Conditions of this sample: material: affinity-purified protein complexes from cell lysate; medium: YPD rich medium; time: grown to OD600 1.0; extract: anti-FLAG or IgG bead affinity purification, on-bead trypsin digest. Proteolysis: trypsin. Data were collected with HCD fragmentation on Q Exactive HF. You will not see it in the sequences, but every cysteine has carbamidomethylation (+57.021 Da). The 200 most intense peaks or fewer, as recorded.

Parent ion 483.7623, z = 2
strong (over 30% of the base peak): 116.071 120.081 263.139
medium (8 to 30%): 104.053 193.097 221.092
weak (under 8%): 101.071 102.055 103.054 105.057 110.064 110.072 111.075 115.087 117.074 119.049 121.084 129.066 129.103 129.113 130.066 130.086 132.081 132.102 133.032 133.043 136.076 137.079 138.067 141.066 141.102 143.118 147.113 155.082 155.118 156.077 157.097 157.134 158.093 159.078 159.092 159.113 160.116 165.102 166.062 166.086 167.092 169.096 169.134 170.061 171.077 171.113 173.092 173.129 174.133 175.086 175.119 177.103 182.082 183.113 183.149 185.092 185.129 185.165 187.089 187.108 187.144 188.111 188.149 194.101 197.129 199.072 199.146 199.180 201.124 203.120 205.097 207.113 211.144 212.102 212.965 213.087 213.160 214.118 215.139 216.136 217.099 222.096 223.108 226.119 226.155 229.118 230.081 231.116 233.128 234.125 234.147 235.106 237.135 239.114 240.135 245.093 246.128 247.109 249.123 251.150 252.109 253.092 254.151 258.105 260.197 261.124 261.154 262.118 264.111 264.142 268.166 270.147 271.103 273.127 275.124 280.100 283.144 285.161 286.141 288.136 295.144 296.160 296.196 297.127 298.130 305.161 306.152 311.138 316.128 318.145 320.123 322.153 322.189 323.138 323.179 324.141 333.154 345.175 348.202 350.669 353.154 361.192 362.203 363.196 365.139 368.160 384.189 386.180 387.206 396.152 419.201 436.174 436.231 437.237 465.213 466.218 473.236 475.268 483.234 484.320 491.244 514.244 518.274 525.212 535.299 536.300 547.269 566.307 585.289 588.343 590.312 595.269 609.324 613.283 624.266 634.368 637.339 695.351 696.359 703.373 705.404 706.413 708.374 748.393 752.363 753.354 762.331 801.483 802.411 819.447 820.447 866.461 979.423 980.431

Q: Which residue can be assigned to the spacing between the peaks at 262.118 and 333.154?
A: Between the peaks lies a gap of 71.036, matching alanine (A), for which the residue mass is 71.037.

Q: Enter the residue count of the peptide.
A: It has 8 residues.

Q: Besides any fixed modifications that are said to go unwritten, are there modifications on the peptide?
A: No modifications to list.

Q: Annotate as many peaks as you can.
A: y1 175.119, y2 322.189, y3 436.231, y4 535.299, y5 634.368, y6 705.404, y7 819.447, b2 262.118, b3 333.154, y1-NH3 158.093, y3-NH3 419.201, y4-NH3 518.274, b2-NH3 245.093, b3-NH3 316.128, a2 234.125, a3 305.161, F immonium 120.081, R immonium 129.113, F immonium 13C 121.084, y3 13C 437.237, y4 13C 536.300, y6 13C 706.413, y7 13C 820.447

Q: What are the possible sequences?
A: FNAVVNFR (0.99)

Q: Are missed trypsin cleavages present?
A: None present.

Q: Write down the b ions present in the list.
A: b2 and b3.